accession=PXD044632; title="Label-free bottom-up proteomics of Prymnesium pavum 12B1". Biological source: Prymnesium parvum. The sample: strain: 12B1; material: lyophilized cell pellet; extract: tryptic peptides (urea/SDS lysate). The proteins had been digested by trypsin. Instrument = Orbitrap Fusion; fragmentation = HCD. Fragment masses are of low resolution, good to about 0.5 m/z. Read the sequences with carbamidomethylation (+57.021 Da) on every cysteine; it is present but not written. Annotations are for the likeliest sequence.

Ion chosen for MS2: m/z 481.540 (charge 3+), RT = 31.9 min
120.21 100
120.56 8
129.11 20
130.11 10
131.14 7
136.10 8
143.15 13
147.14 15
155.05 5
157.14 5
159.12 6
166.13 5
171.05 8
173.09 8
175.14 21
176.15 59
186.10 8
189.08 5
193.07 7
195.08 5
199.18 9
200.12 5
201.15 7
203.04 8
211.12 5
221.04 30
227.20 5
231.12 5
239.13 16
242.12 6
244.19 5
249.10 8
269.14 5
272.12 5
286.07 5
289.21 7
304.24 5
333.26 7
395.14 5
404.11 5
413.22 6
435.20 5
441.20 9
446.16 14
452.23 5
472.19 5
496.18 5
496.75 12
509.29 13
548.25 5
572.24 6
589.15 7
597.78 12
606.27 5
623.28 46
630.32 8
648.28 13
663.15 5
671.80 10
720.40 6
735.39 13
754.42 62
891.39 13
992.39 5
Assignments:
120.21 Imm-F
136.10 Imm-Y
157.14 y1-H2O
175.14 y1
221.04 a2
231.12 b2-H2O
249.10 b2
272.12 y2-NH3
289.21 y2
435.20 y3-NH3
446.16 y7^2
452.23 y3
496.18 b9^2
509.29 y4
597.78 y10^2
606.27 y5-NH3
623.28 y5
648.28 y11^2
754.42 y6
891.39 y7
992.39 y8
Ranked matches:
- FTSDTHMNGYNR [99%]
Chemical formula: C60H87N19O21S
Calculated monoisotopic mass: 1441.6045 Da
Observed mass: 1441.598 Da